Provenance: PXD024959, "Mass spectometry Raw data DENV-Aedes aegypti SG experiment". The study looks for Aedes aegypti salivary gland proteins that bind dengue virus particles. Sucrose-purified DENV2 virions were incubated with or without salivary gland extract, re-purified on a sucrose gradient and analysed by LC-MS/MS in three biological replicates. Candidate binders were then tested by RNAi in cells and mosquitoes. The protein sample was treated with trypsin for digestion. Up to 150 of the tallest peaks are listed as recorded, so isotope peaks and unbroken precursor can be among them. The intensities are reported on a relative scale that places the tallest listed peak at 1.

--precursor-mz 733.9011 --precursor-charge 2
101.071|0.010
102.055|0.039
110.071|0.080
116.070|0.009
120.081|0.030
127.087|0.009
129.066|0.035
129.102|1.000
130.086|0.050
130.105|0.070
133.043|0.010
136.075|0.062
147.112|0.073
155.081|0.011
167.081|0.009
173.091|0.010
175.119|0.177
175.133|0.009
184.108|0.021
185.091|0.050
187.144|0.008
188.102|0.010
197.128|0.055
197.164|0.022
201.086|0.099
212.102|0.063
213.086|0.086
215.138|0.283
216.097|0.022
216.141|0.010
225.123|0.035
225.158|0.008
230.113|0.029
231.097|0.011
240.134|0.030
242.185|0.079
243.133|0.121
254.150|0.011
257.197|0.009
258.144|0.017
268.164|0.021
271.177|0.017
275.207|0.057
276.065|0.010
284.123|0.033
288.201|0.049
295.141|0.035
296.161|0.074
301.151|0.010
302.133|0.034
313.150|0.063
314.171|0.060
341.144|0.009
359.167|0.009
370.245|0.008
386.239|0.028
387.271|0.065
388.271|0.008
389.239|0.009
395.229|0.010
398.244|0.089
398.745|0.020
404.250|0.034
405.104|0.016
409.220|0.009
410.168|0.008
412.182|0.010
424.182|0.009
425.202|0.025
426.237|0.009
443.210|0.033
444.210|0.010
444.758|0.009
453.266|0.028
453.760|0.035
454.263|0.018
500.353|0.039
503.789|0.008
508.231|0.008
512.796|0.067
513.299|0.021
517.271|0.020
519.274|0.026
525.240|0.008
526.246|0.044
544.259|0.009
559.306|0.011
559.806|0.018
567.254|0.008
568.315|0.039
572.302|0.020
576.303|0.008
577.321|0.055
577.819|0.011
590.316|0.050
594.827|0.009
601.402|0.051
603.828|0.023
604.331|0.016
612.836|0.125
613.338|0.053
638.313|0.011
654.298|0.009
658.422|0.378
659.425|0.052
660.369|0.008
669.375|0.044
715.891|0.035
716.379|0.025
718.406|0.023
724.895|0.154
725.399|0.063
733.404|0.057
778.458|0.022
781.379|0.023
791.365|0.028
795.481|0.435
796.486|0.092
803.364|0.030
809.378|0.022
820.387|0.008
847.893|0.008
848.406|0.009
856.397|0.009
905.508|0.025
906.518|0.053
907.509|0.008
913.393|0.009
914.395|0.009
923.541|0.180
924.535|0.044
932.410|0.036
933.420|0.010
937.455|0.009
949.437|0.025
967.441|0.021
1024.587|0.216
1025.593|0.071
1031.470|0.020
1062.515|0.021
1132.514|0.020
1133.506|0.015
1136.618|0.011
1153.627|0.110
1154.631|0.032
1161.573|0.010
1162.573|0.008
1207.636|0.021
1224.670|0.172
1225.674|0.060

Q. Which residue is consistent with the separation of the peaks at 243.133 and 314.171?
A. The residue matching the gap of 71.038 is alanine (A), residue mass 71.037.

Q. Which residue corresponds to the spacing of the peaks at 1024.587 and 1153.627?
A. Subtraction gives 129.040, which matches the residue mass of glutamate (E) (129.043).

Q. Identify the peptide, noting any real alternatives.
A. EIAETQHGTIVIR
Posterior probability: 99%

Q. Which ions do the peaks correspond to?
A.
175.119 y1 +R
288.201 y2 +I
387.271 y3 +V
500.353 y4 +I
601.402 y5 +T
658.422 y6 +G
795.481 y7 +H
398.244 y7++
923.541 y8 +Q
1024.587 y9 +T
512.796 y9++
1153.627 y10 +E
577.321 y10++
1224.670 y11 +A
612.836 y11++
669.375 y12++ +I
243.133 b2 +EI
314.171 b3 +A
443.210 b4 +E
544.259 b5 +T
809.378 b7 +QH
967.441 b9 +GT
271.177 y2-NH3
370.245 y3-NH3
778.458 y7-NH3
389.239 y7-H2O++
906.518 y8-NH3
453.266 y8-H2O++
453.760 y8-NH3++
503.789 y9-H2O++
568.315 y10-H2O++
1207.636 y11-NH3
603.828 y11-H2O++
660.369 y12-H2O++
225.123 b2-H2O
296.161 b3-H2O
425.202 b4-H2O
526.246 b5-H2O
791.365 b7-H2O
949.437 b9-H2O
1062.515 b10-H2O
102.055 a1
215.138 a2
781.379 a7
724.895 precursor-H2O++
173.091 int. AE-CO
201.086 int. AE
212.102 int. TQ-H2O
213.086 int. ET-H2O
230.113 int. TQ
231.097 int. ET
284.123 int. AET-H2O
302.133 int. AET
409.220 int. HGTI
101.071 immonium Q
110.071 immonium H
216.141 a2 isotope
388.271 y3 isotope
398.745 y7++ isotope
444.210 b4 isotope
454.263 y8-NH3++ isotope
513.299 y9++ isotope
577.819 y10++ isotope
604.331 y11-H2O++ isotope
613.338 y11++ isotope
659.425 y6 isotope
725.399 precursor-H2O++ isotope
796.486 y7 isotope
1025.593 y9 isotope
1154.631 y10 isotope
1225.674 y11 isotope

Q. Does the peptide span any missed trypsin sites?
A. No, none.

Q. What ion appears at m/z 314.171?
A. Identity of m/z 314.171: b3 - the first 3 residues (EIA), charge 1+.

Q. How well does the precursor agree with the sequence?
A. theoretical_mz=733.9017; error=-0.8 ppm.

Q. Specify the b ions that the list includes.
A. b2, b3, b4, b5, b7 and b9.